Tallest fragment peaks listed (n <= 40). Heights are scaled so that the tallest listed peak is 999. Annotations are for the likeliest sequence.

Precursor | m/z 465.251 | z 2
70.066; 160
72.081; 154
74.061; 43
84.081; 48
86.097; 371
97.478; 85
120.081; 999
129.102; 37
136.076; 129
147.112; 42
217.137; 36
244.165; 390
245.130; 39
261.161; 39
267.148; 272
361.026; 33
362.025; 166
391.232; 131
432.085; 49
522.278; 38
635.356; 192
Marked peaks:
- 70.07: Imm-P
- 84.08: Imm-K-NH3
- 86.10: Imm-L/I
- 120.08: Imm-F
- 129.10: y1-H2O
- 147.11: y1
- 217.14: internal LM-CO
- 244.17: y2
- 245.13: internal LM
- 261.16: internal FL
- 267.15: a2
- 391.23: y3
- 635.36: y5
Peptide: FFLMFPK
Match confidence: 99%
Mods: none | Formula: C49H68N8O8S | Calculated mass: 928.4881 Da | Matched intensity: 80% | Cleavages seen: 4 of 6 | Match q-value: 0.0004

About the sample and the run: This one is from Saccharomyces cerevisiae. Sample conditions: material: whole cell lysate, affinity pulldown eluate; medium: YPD; time: mid-exponential phase. The sample was digested using trypsin. The experiment used Q Exactive as its mass spectrometer.